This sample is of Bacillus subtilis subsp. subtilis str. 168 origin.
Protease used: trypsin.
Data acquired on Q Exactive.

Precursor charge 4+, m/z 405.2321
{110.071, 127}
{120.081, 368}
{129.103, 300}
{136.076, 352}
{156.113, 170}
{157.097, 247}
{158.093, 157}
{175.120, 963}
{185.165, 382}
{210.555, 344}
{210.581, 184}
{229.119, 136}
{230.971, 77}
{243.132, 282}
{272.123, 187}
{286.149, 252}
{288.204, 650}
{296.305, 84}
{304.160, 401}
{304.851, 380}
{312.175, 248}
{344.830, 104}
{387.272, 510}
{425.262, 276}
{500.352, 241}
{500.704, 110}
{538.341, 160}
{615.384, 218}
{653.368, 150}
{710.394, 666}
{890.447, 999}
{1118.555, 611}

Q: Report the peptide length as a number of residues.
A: It contains 13 residues.

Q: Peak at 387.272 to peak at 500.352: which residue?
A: The step is 113.080; leucine or isoleucine (L/I) has residue mass 113.084 and matches it.

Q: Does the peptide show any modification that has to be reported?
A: No, none.

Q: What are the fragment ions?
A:
175.120 y1 +R
288.204 y2 +L
387.272 y3 +V
500.352 y4 +I
615.384 y5 +D
653.368 y11(2+)
243.132 b4(2+)
890.447 b7 +LYE
1118.555 b9 +LD
158.093 y1-17
229.119 internal-DL
136.076 immonium Y

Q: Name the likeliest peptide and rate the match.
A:
1) RRGDLYELDIVLR | 0.99

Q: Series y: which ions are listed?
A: y1, y2, y3, y4, y5 and y11.

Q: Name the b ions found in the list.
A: b4, b7 and b9.